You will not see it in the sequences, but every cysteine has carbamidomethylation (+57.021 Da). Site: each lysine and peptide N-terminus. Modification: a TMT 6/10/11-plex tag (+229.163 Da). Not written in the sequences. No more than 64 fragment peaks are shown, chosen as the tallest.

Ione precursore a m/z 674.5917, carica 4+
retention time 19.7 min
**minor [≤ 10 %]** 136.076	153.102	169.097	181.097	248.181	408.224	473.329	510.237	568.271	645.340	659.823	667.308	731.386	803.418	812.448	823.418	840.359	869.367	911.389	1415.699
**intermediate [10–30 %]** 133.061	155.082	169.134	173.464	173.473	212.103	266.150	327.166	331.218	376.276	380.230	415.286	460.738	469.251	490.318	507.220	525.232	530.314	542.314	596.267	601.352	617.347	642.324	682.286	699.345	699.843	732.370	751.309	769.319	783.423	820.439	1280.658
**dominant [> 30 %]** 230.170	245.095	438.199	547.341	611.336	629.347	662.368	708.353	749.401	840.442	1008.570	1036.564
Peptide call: TPNSPGGPVPM(+15.99)PPAGDSAASDGKN
Posterior probability: 99%
Other contenders: none
Mods: oxidation on M11
Theoretical neutral mass: 2694.3325 Da
Matched intensity: 78%
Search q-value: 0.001
Source protein: Methionine aminopeptidase (CTHT_0017810, G0S2M9)
Residues: 329-352
Taxon: Chaetomium thermophilum
Observed mass: 2694.338 Da
Order not fixed by the main ion series: P2-N3, P5-G6, P8-V9, P10-M11, P13-A18
What each peak is: y1 133.061, y2 490.318, y3 547.341, y4 662.368, y5 749.401, y6 820.439, y12^2+ 659.823, y13 1415.699, y13^2+ 708.353, b1 331.218, b3 542.314, b4 629.347, b6 783.423, b7 840.442, b9 1036.564, b11 1280.658, y3-NH3 530.314, y4-NH3 645.340, y5-H2O 731.386, y5-NH3 732.370, y6-NH3 803.418, y13-H2O^2+ 699.345, y13-NH3^2+ 699.843, b4-H2O 611.336, b7-NH3 823.418, a4 601.352, a7 812.448, a9 1008.570, int(PG) 155.082, int(PA) 169.097, int(PN) 212.103, int(PM(+15.99)) 245.095, int(PPA) 266.150, int(PGGPV) 408.224, int(GK) 415.286, int(PPAGD) 438.199, int(PM(+15.99)PPA) 510.237, int(PPAGDS) 525.232, int(SDGK) 617.347, tag ion 230.170

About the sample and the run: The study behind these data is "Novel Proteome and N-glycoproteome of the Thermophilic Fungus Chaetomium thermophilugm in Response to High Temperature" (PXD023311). The origin of the sample is Thermochaetoides thermophila. Experimental condition: strain: CGMCC 3.17990; material: mycelium; medium: CCM medium; time: 3 days growth; temperature: 30, 50 and 55 °C mixed in one TMT set; fraction: 1. Proteins were cut into peptides with trypsin. Spectra were acquired by HCD fragmentation; the instrument was Q Exactive Plus.